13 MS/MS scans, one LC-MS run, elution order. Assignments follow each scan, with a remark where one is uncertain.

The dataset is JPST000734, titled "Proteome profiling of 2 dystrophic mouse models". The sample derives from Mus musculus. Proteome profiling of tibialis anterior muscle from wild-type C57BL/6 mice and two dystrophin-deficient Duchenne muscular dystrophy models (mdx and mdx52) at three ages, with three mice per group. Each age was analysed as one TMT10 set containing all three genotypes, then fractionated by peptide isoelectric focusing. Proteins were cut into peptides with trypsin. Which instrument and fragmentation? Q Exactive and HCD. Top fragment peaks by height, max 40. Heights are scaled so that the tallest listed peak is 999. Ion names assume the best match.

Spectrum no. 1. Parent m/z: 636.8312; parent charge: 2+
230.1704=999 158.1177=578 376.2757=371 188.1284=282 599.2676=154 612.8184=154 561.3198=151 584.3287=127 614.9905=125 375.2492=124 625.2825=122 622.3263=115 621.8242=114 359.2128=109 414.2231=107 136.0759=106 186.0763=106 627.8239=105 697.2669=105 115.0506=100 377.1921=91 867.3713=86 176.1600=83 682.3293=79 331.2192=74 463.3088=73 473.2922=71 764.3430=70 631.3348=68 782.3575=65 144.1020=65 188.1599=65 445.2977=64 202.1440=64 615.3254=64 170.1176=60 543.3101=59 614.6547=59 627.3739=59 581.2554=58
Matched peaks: 376.28 (y(1)) | 463.31 (y(2)) | 359.21 (b(1)) | 697.27 (b(4)) | 445.30 (y(2)-H2O) | 331.22 (a(1)) | 627.82 (precursor-H2O(2+)) | 230.17 (cleaved tag)
Proposed peptide: (tmt)-EGQDISK(tmt) with a calcium ion in place of two protons (+37.947 Da); the site is not settled (90%)
Neutral mass: 1271.648 Da

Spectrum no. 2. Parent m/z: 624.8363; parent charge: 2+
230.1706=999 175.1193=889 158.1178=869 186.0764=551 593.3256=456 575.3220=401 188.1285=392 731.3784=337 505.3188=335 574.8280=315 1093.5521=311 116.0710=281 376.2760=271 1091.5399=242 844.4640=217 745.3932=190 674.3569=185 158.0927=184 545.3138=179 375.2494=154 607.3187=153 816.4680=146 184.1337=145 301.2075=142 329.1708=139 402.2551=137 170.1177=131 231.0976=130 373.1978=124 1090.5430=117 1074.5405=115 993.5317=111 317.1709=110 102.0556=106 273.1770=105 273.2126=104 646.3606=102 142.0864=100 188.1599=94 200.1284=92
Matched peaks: 175.12 (y(1)) | 545.31 (b(2)) | 674.36 (b(3)) | 731.38 (b(4)) | 844.46 (b(5)) | 158.09 (y(1)-NH3) | 646.36 (a(3)) | 816.47 (a(5)) | 102.06 (imm. E) | 230.17 (cleaved tag)
Proposed peptide: (tmt)-SK(succ)EGLTER (90%)
Cleavages seen: 5 of 7
Neutral mass: 1247.658 Da
Stretches of unproven order: S1-K2, T6-E7

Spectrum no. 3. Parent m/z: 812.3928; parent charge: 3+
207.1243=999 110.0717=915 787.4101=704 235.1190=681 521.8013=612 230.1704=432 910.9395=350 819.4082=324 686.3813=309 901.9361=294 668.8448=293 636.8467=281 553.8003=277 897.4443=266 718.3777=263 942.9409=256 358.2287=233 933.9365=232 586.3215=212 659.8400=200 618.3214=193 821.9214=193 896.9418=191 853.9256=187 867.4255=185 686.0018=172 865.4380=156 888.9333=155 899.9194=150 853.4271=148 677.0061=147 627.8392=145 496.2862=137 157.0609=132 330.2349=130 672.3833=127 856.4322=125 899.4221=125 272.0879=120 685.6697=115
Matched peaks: 358.23 (b(1)) | 496.29 (b(4)(2+)) | 553.80 (b(5)(2+)) | 618.32 (b(6)(2+)) | 668.84 (b(7)(2+)) | 718.38 (b(8)(2+)) | 819.41 (b(10)(2+)) | 899.42 (b(11)(2+)) | 942.94 (b(12)(2+)) | 659.84 (b(7)-H2O(2+)) | 933.94 (b(12)-H2O(2+)) | 330.23 (a(1)) | 110.07 (imm. H) | 230.17 (cleaved tag) | 899.92 (b(11)(2+) iso1)
Proposed peptide: (tmt)-QM(ox)EK(tmt)DETVSDC(cam)SPHIAN (99%)
Cleavages seen: 9 of 16
Neutral mass: 2434.157 Da
Stretches of unproven order: M2-K4, S9-D10, P13-N17

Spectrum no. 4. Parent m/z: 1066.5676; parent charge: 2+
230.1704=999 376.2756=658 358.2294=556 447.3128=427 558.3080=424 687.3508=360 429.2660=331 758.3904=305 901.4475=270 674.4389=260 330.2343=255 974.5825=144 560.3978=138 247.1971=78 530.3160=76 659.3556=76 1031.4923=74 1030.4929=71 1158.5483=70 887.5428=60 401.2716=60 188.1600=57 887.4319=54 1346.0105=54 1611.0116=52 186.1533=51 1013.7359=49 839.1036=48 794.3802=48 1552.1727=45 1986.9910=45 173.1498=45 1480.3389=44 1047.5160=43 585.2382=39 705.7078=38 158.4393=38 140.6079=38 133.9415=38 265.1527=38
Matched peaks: 376.28 (y(1)) | 447.31 (y(2)) | 560.40 (y(3)) | 674.44 (y(4)) | 887.54 (y(6)) | 974.58 (y(7)) | 358.23 (b(1)) | 429.27 (b(2)) | 558.31 (b(3)) | 687.35 (b(4)) | 758.39 (b(5)) | 901.45 (b(6)) | 1030.49 (b(7)) | 1158.55 (b(8)) | 330.23 (a(1)) | 401.27 (a(2)) | 530.32 (a(3)) | 659.36 (a(4)) | 230.17 (cleaved tag) | 1031.49 (b(7) iso1)
Proposed peptide: (tmt)-QAEEAE(me)EQSNVNLAK(tmt) (60%); alternatively (tmt)-QAEEAEE(me)QSNVNLAK(tmt) (30%)
Neutral mass: 2131.121 Da

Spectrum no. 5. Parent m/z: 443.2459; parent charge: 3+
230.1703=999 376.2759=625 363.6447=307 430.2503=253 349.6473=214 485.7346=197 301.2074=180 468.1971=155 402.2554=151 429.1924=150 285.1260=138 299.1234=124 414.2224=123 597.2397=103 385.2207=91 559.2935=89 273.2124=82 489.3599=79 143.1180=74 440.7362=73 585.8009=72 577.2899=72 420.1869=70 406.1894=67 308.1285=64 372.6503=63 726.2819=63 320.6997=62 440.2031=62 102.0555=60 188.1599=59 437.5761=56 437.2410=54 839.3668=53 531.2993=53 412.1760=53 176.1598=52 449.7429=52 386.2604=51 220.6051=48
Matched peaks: 376.28 (y(1)) | 489.36 (y(2)) | 449.74 (y(5)(2+)) | 301.21 (b(1)) | 430.25 (b(2)) | 597.24 (b(3)) | 726.28 (b(4)) | 839.37 (b(5)) | 440.74 (y(5)-H2O(2+)) | 273.21 (a(1)) | 402.26 (a(2)) | 437.24 (precursor-H2O(3+)) | 102.06 (imm. E) | 230.17 (cleaved tag) | 437.58 (precursor-H2O(3+) iso1)
Proposed peptide: (tmt)-AEEELIK(tmt) + a calcium ion in place of two protons (+37.947 Da) (site open) (90%)
Neutral mass: 1326.716 Da

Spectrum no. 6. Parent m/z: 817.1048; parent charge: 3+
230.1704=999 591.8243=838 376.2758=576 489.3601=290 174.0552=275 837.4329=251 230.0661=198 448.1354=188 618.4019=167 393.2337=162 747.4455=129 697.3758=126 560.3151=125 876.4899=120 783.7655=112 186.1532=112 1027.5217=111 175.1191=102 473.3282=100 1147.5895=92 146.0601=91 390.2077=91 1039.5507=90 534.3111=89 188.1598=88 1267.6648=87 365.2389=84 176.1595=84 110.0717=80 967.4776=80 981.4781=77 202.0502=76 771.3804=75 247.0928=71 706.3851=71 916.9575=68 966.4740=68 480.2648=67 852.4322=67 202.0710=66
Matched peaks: 376.28 (y(1)) | 489.36 (y(2)) | 618.40 (y(3)) | 747.45 (y(4)) | 876.49 (y(5)) | 1039.55 (y(6)) | 1267.66 (y(7)) | 393.23 (b(1)) | 480.26 (b(2)) | 534.31 (b(5)(2+)) | 591.82 (b(6)(2+)) | 365.24 (a(1)) | 230.17 (cleaved tag)
Proposed peptide: (tmt)-YSTK(tmt)EDK(succ)YEEEIK(tmt) (90%)
Cleavages seen: 10 of 12
Neutral mass: 2448.293 Da
Stretches of unproven order: T3-E5

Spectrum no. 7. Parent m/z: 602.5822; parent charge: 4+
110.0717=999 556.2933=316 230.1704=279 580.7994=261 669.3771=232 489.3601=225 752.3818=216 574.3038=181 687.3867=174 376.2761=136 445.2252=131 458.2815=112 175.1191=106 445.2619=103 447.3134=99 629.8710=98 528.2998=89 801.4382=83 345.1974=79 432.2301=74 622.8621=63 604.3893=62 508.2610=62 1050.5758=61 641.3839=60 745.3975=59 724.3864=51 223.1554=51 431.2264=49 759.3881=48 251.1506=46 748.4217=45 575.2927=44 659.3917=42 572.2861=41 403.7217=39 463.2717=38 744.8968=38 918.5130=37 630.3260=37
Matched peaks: 376.28 (y(1)) | 489.36 (y(2)) | 604.39 (y(3)) | 918.51 (y(6)) | 629.87 (y(9)(2+)) | 687.39 (y(10)(2+)) | 744.90 (y(11)(2+)) | 801.44 (y(12)(2+)) | 345.20 (b(1)) | 556.29 (b(3)) | 669.38 (b(4)) | 403.72 (b(5)(2+)) | 575.29 (b(8)(2+)) | 745.40 (b(11)(2+)) | 528.30 (a(3)) | 641.38 (a(4)) | 223.16 (internal LH-CO) | 251.15 (internal LH) | 110.07 (imm. H) | 230.17 (cleaved tag)
Proposed peptide: (tmt)-DT(-h2o)QLHLDDALRGQEDLK(tmt) (60%); alternatively (tmt)-D(-h2o)TQLHLDDALRGQEDLK(tmt) (25%); alternatively anything else (15%)
Neutral mass: 2406.300 Da

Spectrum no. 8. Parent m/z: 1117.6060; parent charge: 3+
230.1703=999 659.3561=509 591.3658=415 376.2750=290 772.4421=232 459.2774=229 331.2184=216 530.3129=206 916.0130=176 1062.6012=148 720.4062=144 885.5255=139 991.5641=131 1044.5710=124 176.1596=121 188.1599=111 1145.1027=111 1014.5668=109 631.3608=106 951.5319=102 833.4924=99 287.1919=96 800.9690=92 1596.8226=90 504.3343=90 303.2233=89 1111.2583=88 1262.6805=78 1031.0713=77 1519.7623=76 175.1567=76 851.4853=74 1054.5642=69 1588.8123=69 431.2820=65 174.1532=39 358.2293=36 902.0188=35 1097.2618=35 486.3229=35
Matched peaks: 376.28 (y(1)) | 504.33 (y(2)) | 591.37 (y(3)) | 720.41 (y(4)) | 833.49 (y(5)) | 991.56 (y(7)) | 1062.60 (y(8)) | 1262.68 (y(10)) | 331.22 (b(1)) | 459.28 (b(2)) | 530.31 (b(3)) | 659.36 (b(4)) | 772.44 (b(5)) | 885.53 (b(6)) | 1014.57 (b(7)) | 800.97 (b(10)(2+)) | 851.49 (b(11)(2+)) | 916.01 (b(12)(2+)) | 951.53 (b(13)(2+)) | 1044.57 (b(15)(2+)) | 486.32 (y(2)-H2O) | 303.22 (a(1)) | 431.28 (a(2)) | 631.36 (a(4)) | 1111.26 (precursor-H2O(3+)) | 230.17 (cleaved tag)
Proposed peptide: (tmt)-TQAEILETQK(tmt)TEAGEAEAGTLESQK(tmt) selected as M+1 (99%)
Cleavages seen: 19 of 24
Neutral mass: 3349.796 Da (M+1 peak)
Stretches of unproven order: T8-K10, G14-E15, A16-E17, G19-T20

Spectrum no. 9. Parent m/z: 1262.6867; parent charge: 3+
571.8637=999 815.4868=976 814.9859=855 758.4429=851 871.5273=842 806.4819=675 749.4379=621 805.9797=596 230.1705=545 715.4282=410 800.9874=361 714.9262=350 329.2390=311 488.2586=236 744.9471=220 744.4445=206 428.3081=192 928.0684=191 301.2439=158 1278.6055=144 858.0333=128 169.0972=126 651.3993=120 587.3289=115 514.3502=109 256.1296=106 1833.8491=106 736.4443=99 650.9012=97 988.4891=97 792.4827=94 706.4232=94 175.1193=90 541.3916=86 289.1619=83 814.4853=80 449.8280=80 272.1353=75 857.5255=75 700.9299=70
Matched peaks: 175.12 (y(1)) | 289.16 (y(2)) | 488.26 (y(4)) | 587.33 (y(5)) | 1278.61 (y(11)) | 329.24 (b(1)) | 428.31 (b(2)) | 541.39 (b(3)) | 449.83 (b(4)(2+)) | 514.35 (b(5)(2+)) | 571.86 (b(6)(2+)) | 650.90 (b(8)(2+)) | 714.93 (b(9)(2+)) | 758.44 (b(10)(2+)) | 814.99 (b(11)(2+)) | 871.53 (b(12)(2+)) | 928.07 (b(13)(2+)) | 272.14 (y(2)-NH3) | 988.49 (y(8)-NH3) | 749.44 (b(10)-H2O(2+)) | 805.98 (b(11)-H2O(2+)) | 301.24 (a(1)) | 169.10 (internal PA) | 256.13 (internal PAS) | 230.17 (cleaved tag) | 651.40 (b(8)(2+) iso1) | 715.43 (b(9)(2+) iso1) | 806.48 (b(11)-H2O(2+) iso1) | 815.49 (b(11)(2+) iso1)
Proposed peptide: (tmt)-VVIK(tmt)EDGTQSLIIVPASPSDSGEW(diox)TVVAQNR (85%); alternatively anything else (15%)
Cleavages seen: 17 of 30
Neutral mass: 3785.038 Da
Stretches of unproven order: G7-T8, V14-D20, S21-V26, A28-Q29

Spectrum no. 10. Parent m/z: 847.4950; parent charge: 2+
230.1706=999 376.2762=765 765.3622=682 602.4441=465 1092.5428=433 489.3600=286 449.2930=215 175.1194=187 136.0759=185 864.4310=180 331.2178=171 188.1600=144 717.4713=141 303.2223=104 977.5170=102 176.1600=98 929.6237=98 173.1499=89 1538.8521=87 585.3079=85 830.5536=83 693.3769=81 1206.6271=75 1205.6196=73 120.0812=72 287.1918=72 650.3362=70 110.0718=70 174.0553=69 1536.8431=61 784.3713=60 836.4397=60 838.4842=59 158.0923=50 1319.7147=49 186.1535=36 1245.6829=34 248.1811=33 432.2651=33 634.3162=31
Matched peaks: 376.28 (y(1)) | 489.36 (y(2)) | 602.44 (y(3)) | 717.47 (y(4)) | 830.55 (y(5)) | 929.62 (y(6)) | 331.22 (b(1)) | 432.27 (b(2)) | 650.34 (b(3)) | 765.36 (b(4)) | 864.43 (b(5)) | 977.52 (b(6)) | 1092.54 (b(7)) | 1205.62 (b(8)) | 1245.68 (y(8)-NH3) | 303.22 (a(1)) | 836.44 (a(5)) | 838.48 (precursor-H2O(2+)) | 230.17 (cleaved tag) | 1206.63 (b(8) iso1)
Proposed peptide: (tmt)-TTW(diox)DVIDIIK(tmt) (90%)
Cleavages seen: 9 of 9
Neutral mass: 1692.975 Da
Stretches of unproven order: none

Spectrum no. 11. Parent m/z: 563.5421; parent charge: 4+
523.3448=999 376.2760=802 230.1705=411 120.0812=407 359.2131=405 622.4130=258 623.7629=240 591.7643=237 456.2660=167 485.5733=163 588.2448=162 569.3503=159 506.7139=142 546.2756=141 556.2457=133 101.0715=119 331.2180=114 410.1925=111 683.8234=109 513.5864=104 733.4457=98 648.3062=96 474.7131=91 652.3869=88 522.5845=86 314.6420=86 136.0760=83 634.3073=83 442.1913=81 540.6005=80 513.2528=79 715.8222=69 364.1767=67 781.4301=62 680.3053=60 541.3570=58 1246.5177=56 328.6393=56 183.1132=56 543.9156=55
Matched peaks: 376.28 (y(1)) | 523.34 (y(2)) | 622.41 (y(3)) | 359.21 (b(1)) | 456.27 (b(2)) | 569.35 (b(3)) | 1246.52 (b(8)) | 733.45 (y(4)-NH3) | 652.39 (b(4)-CH4SO) | 331.22 (a(1)) | 541.36 (a(3)) | 101.07 (imm. Q) | 120.08 (imm. F) | 136.08 (imm. Y) | 230.17 (cleaved tag)
Proposed peptide: (tmt)-EPLM(ox)EEYAIAAQVFK(tmt) with a calcium ion in place of two protons (+37.947 Da); the site is not settled (90%)
Neutral mass: 2250.139 Da

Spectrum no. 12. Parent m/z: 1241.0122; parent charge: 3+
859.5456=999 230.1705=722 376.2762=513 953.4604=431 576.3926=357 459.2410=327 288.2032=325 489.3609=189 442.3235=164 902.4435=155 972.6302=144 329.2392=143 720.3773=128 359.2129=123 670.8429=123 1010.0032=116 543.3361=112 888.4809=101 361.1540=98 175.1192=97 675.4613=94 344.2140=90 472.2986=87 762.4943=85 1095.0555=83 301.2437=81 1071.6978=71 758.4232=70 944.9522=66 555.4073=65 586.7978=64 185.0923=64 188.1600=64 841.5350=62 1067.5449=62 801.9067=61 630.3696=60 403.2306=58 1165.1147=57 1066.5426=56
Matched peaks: 376.28 (y(1)) | 489.36 (y(2)) | 576.39 (y(3)) | 675.46 (y(4)) | 762.49 (y(5)) | 859.55 (y(6)) | 972.63 (y(7)) | 1071.70 (y(8)) | 344.21 (b(1)) | 459.24 (b(2)) | 902.44 (b(6)) | 586.80 (b(8)(2+)) | 670.84 (b(10)(2+)) | 720.38 (b(11)(2+)) | 801.91 (b(12)(2+)) | 953.46 (b(15)(2+)) | 1010.00 (b(16)(2+)) | 1066.54 (b(17)(2+)) | 1095.06 (b(18)(2+)) | 841.54 (y(6)-H2O) | 944.95 (b(15)-NH3(2+)) | 185.09 (internal PS) | 361.15 (internal C(cam)SL) | 230.17 (cleaved tag)
Proposed peptide: (tmt)-NDQSLDRNPAVYSTDLLGVC(cam)SLVIPSVSLK(tmt) selected as M+2 (99%)
Cleavages seen: 19 of 29
Neutral mass: 3720.015 Da (M+2 peak)
Stretches of unproven order: Q3-D6, R7-N8, P9-A10, S13-D15, V19-L22

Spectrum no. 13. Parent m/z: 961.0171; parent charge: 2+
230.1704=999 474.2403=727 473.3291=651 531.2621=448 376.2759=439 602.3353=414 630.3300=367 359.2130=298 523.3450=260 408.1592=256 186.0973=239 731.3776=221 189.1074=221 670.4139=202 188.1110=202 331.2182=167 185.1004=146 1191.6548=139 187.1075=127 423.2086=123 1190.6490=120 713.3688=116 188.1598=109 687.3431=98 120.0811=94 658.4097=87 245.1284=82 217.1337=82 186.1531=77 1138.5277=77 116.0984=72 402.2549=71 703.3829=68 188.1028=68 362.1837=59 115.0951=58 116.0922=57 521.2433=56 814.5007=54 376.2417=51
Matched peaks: 376.28 (y(1)) | 523.35 (y(2)) | 670.41 (y(3)) | 1190.65 (y(7)) | 359.21 (b(1)) | 474.24 (b(2)) | 531.26 (b(3)) | 630.33 (b(4)) | 731.38 (b(5)) | 1138.53 (b(8)) | 713.37 (b(5)-H2O) | 331.22 (a(1)) | 602.34 (a(4)) | 703.38 (a(5)) | 217.13 (internal PF-CO) | 245.13 (internal PF) | 408.16 (internal PFM(diox)) | 521.24 (internal PFM(diox)I) | 120.08 (imm. F) | 230.17 (cleaved tag) | 1191.65 (y(7) iso1)
Proposed peptide: (tmt)-EDGVTPFM(diox)IFFK(tmt) (90%)
Cleavages seen: 9 of 11
Neutral mass: 1920.020 Da
Stretches of unproven order: P6-M8